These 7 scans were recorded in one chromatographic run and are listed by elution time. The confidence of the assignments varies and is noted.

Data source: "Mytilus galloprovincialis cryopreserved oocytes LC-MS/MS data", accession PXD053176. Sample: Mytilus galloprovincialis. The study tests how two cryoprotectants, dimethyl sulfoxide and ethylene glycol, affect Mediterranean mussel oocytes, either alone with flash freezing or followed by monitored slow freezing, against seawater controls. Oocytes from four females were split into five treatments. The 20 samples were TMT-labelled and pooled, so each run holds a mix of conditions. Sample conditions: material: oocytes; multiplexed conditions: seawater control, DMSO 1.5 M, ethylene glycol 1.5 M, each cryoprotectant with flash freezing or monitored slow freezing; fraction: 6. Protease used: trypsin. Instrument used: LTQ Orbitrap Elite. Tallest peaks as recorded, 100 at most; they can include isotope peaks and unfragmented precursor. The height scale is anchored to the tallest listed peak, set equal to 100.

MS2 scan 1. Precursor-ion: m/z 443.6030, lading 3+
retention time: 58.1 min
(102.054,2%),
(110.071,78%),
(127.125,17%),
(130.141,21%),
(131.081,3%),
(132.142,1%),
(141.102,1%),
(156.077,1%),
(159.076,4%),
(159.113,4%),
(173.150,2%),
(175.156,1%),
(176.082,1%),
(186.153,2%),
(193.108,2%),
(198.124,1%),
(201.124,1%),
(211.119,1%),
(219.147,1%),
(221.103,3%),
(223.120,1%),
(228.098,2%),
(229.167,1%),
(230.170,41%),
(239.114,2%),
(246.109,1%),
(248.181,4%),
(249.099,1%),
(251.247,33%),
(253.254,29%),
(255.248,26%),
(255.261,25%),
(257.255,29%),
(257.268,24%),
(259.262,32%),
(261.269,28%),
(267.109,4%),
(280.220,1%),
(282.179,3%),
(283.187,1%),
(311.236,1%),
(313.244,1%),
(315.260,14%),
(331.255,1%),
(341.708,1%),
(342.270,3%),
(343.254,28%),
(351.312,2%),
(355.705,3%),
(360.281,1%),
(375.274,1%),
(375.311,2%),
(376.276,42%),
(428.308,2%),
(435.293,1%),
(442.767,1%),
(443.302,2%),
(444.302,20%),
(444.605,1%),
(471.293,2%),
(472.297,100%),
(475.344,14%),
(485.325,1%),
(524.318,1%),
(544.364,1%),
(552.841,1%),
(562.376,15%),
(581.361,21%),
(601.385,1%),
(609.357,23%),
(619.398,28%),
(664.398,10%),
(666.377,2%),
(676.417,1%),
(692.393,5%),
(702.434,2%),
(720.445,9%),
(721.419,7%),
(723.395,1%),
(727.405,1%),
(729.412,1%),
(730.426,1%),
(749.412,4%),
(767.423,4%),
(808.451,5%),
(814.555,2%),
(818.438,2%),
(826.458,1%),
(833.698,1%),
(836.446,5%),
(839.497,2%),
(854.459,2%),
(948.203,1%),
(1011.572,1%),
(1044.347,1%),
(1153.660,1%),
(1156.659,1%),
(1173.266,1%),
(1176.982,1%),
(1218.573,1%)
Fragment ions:
mz,ion
376.276,y1
475.344,y2
562.376,y3
619.398,y4
720.445,y5
343.254,b1
472.297,b2
609.357,b3
355.705,b4++
767.423,b5
854.459,b6
544.364,y3-H2O
601.385,y4-H2O
702.434,y5-H2O
839.497,y6-H2O
692.393,b4-H2O
749.412,b5-H2O
836.446,b6-H2O
315.260,a1
581.361,a3
826.458,a6
131.081,internal-TG-CO
159.076,internal-TG
211.119,internal-HT-CO
221.103,internal-HT-H2O
228.098,internal-TGS-H2O
239.114,internal-HT
246.109,internal-TGS
249.099,internal-EH-H2O
267.109,internal-EH
102.054,E immonium
110.071,H immonium
230.170,whole tag
127.125,reporter
130.141,reporter
Putative IDs:
1) [TMT6plex]-IEHTGSVK[TMT6plex] (confidence 99%)
Chemical formula: C53[13C]8H103N13[15N]2O17
Share of listed intensity explained: 60%

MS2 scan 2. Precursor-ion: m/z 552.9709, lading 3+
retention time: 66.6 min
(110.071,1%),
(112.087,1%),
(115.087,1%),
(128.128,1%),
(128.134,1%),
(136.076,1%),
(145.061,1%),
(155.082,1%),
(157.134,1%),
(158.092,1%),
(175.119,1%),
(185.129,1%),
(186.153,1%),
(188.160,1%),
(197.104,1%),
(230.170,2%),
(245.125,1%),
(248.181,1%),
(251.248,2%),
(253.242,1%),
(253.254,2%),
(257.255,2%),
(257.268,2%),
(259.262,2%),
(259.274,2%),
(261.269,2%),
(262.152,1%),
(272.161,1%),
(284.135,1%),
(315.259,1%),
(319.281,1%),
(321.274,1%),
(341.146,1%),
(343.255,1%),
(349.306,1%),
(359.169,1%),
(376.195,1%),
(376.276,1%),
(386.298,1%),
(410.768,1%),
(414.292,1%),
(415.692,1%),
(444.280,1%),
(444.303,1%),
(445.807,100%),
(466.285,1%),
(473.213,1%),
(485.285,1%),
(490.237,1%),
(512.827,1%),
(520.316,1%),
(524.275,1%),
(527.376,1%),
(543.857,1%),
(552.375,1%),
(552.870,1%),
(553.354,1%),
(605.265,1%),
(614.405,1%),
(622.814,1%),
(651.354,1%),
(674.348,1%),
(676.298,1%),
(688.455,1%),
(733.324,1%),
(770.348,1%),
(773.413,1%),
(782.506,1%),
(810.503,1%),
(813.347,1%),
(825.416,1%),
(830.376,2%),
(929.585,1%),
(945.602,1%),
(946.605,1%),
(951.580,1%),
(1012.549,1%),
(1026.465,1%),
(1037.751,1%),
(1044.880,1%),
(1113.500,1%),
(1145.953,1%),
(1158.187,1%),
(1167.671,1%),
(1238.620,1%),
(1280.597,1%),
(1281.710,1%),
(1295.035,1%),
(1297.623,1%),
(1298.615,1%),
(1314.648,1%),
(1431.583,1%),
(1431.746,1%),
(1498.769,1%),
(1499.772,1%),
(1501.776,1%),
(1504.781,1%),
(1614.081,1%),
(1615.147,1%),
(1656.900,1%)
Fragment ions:
mz,ion
175.119,y1
262.152,y2
376.195,y3
490.237,y4
605.265,y5
676.298,y6
733.324,y7
830.376,y8
415.692,y8++
1314.648,y13
343.255,b1
414.292,b2
527.376,b3
614.405,b4
1167.671,b10
1281.710,b11
158.092,y1-NH3
245.125,y2-NH3
359.169,y3-NH3
473.213,y4-NH3
813.347,y8-NH3
1026.465,y10-NH3
1113.500,y11-NH3
1297.623,y13-NH3
810.503,b6-NH3
315.259,a1
386.298,a2
1656.900,precursor
112.087,R-NH3 immonium
230.170,whole tag
128.128,reporter
128.134,reporter
Putative IDs:
1) [TMT6plex]-LALSGRPGADNNSR (confidence 60%)
2) anything else (confidence 40%)

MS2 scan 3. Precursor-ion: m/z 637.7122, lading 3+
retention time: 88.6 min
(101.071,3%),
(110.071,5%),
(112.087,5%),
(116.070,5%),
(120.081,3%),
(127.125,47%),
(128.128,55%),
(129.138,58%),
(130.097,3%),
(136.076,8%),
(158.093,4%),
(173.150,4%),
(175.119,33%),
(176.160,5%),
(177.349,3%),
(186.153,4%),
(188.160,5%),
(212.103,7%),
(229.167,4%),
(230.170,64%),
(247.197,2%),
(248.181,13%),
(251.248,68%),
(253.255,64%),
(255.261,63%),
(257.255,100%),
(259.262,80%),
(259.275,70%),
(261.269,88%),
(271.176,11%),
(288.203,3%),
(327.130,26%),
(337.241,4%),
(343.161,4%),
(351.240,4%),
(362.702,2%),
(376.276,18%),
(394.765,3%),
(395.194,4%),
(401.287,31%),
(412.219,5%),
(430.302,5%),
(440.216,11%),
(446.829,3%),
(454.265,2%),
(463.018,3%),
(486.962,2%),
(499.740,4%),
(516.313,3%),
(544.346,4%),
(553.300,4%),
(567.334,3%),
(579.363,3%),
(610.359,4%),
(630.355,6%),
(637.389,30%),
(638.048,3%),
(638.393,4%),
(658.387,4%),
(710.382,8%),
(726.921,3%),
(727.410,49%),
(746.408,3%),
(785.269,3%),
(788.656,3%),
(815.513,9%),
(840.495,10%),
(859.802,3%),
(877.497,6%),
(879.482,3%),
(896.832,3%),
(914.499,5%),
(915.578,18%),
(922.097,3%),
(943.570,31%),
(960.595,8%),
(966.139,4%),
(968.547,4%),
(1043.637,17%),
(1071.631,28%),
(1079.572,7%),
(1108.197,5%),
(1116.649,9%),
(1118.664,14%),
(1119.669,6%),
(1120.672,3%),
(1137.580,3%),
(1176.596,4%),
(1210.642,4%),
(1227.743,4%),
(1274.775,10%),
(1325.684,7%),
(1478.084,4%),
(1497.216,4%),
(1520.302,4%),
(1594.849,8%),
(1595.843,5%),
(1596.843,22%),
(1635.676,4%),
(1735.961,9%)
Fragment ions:
mz,ion
175.119,y1
288.203,y2
401.287,y3
516.313,y4
630.355,y5
727.410,y6
840.495,y7
968.547,y8
1210.642,y10
351.240,b2++
815.513,b3
943.570,b4
1071.631,b5
158.093,y1-NH3
271.176,y2-NH3
710.382,y6-NH3
915.578,a4
1043.637,a5
101.071,Q immonium
112.087,R-NH3 immonium
230.170,whole tag
127.125,reporter
128.128,reporter
129.138,reporter
Putative IDs:
1) [TMT6plex]-K[TMT6plex]NNQQLPNDILR (confidence 99%)
Chemical formula: C77[13C]8H145N23[15N]2O24
Share of listed intensity explained: 35%
Protein: CD109 antigen (MGAL_10B009140, A0A8B6GYA0)

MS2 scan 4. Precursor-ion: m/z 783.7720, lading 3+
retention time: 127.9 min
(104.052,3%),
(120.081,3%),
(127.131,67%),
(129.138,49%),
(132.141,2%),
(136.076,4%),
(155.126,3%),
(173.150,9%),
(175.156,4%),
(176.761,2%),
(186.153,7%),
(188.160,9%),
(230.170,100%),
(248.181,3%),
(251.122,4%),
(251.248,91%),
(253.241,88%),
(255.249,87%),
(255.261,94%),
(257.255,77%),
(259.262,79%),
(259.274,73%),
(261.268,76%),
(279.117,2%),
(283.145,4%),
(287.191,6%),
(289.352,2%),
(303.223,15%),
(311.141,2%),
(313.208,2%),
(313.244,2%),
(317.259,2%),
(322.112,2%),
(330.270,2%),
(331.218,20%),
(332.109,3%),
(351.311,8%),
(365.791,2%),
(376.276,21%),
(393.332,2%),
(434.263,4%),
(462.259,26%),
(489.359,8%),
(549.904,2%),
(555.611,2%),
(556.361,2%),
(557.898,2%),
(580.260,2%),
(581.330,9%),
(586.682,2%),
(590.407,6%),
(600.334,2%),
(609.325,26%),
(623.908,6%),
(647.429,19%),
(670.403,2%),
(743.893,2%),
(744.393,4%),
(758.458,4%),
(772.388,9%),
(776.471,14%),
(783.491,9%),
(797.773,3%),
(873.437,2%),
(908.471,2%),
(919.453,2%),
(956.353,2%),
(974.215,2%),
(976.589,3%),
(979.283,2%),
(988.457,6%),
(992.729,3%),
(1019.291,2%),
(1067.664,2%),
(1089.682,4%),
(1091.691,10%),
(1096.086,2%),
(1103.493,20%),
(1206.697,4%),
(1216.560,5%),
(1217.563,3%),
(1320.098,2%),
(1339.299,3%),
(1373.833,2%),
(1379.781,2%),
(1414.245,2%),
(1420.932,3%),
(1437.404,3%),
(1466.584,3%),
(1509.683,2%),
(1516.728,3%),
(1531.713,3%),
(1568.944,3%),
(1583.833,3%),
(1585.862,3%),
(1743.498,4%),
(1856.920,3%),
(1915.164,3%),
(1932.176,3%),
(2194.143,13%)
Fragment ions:
mz,ion
376.276,y1
489.359,y2
590.407,y3
647.429,y4
776.471,y5
623.908,y7++
331.218,b1
462.259,b2
609.325,b3
772.388,b4
873.437,b5
988.457,b6
1103.493,b7
287.191,y3-NH3++
758.458,y5-H2O
303.223,a1
434.263,a2
581.330,a3
744.393,a4
104.052,M immonium
120.081,F immonium
136.076,Y immonium
230.170,whole tag
127.131,reporter
129.138,reporter
Putative IDs:
1) [TMT6plex]-TMFYTDDLK[TMT6plex]EGTLK[TMT6plex] (confidence 99%)
Chemical formula: C98[13C]12H176N19[15N]3O31S
Share of listed intensity explained: 34%
Protein: NADH dehydrogenase [ubiquinone] 1 alpha subcomplex subunit 12 (MGAL_10B021962, A0A8B6F1J8)

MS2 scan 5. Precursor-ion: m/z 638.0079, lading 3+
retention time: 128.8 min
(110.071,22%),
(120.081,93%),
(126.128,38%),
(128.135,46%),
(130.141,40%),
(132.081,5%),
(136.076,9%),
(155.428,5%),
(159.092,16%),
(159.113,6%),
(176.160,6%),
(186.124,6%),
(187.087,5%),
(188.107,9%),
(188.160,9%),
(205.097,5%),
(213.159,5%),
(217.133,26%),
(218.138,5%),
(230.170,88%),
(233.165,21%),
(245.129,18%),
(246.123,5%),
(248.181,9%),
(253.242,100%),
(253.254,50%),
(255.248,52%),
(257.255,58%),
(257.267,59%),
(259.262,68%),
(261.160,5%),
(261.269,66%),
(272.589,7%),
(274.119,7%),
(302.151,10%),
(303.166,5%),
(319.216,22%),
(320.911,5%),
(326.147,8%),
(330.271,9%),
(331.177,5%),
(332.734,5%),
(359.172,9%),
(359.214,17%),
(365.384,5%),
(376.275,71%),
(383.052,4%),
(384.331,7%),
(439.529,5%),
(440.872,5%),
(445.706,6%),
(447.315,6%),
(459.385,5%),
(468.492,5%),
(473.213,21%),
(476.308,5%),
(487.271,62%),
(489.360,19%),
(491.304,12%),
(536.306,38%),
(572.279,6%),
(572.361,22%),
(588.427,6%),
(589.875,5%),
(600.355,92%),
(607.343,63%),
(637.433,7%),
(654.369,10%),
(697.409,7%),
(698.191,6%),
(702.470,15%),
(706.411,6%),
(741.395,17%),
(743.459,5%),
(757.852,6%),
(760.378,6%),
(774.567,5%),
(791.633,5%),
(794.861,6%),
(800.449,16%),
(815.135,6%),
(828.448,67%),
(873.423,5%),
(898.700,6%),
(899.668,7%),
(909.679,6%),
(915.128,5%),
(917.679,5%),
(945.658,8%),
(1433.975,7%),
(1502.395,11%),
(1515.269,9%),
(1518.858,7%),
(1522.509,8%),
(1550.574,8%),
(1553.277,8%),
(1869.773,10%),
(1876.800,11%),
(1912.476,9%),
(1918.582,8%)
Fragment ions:
mz,ion
376.275,y1
536.306,y2
607.343,y3
706.411,y4
359.214,b1
487.271,b2
600.355,b3
697.409,b4
828.448,b5
572.361,a3
800.449,a5
120.081,F immonium
230.170,whole tag
126.128,reporter
128.135,reporter
130.141,reporter
Putative IDs:
1) [TMT6plex]-EQLPMFGSSVAC[Carbamidomethyl]K[TMT6plex] (confidence 99%)
Chemical formula: C78[13C]8H140N18[15N]2O24S2
Share of listed intensity explained: 41%
Protein: 2-hydroxyacyl-CoA lyase 2 (MGAL_10B059971, A0A8B6GU83)

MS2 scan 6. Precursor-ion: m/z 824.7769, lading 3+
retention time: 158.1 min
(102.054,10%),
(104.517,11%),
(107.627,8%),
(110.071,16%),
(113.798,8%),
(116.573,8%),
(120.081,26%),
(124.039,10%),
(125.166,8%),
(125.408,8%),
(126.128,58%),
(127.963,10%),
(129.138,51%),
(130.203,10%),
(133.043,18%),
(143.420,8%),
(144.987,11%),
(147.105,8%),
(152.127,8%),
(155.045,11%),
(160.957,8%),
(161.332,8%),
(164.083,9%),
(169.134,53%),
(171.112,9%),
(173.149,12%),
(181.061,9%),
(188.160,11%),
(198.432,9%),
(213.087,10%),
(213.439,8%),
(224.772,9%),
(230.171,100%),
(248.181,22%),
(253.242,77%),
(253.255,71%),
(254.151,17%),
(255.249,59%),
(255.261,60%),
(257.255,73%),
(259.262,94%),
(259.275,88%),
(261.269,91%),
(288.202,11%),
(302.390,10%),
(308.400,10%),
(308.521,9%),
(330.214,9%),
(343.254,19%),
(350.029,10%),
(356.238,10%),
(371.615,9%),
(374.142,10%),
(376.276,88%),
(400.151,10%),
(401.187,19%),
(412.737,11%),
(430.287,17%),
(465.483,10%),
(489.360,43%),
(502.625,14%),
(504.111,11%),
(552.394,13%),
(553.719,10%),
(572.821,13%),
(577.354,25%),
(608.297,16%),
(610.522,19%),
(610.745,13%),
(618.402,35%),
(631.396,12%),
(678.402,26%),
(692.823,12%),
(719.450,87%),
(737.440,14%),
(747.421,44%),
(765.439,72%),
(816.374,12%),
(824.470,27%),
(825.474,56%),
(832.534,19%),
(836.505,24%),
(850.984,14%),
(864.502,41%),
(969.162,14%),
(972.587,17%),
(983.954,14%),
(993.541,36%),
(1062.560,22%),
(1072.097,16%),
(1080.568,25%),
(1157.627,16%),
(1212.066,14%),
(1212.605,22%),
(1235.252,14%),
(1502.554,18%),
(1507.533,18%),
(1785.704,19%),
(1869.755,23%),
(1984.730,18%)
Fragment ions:
mz,ion
376.276,y1
489.360,y2
618.402,y3
719.450,y4
832.534,y5
343.254,b1
430.287,b2
577.354,b3
678.402,b4
765.439,b5
864.502,b6
993.541,b7
1080.568,b8
972.587,y7-CH4SO
747.421,b5-H2O
1062.560,b8-H2O
737.440,a5
836.505,a6
254.151,internal-PVG
401.187,internal-PVGM[Oxidation]
102.054,E immonium
120.081,F immonium
133.043,C(cam) immonium
230.171,whole tag
126.128,reporter
129.138,reporter
Putative IDs:
1) [TMT6plex]-ISFTSVESC[Carbamidomethyl]PVGM[Oxidation]ITELK[TMT6plex] (confidence 99%)
Chemical formula: C103[13C]8H184N22[15N]2O34S2
Share of listed intensity explained: 39%
Protein: Filamin (MGAL_10B000650, A0A8B6DL76)

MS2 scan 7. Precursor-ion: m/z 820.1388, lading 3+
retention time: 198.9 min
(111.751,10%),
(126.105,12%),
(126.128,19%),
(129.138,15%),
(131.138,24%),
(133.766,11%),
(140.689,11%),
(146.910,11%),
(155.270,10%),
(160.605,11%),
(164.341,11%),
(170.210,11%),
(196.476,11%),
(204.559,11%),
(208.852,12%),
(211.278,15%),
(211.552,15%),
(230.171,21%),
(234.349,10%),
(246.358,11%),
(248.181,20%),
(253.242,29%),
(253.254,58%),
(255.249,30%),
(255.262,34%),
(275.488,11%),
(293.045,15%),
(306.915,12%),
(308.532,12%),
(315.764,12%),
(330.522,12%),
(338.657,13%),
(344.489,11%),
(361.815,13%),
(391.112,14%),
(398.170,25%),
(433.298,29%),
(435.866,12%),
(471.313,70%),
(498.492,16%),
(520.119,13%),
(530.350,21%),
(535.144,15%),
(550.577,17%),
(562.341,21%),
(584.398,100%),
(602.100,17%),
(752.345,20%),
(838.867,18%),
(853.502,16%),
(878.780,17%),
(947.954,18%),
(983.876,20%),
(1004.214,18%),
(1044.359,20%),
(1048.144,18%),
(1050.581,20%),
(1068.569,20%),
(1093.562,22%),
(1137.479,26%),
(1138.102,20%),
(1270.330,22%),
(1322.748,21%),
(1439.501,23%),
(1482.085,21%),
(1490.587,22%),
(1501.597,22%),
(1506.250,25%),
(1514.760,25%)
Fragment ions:
mz,ion
433.298,y2
562.341,y3
471.313,b3
584.398,b4
853.502,b7
1050.581,b9-H2O
398.170,internal-PGDQ
230.171,whole tag
126.128,reporter
129.138,reporter
131.138,reporter
Putative IDs:
1) [TMT6plex]-GLAIPGDQSLGTILMTVEGK[TMT6plex] (confidence 90%)
Chemical formula: C103[13C]8H190N24[15N]2O33S
Share of listed intensity explained: 26%
Protein: Chromosome transmission fidelity protein 4 (MGAL_10B057352, A0A8B6GNN1)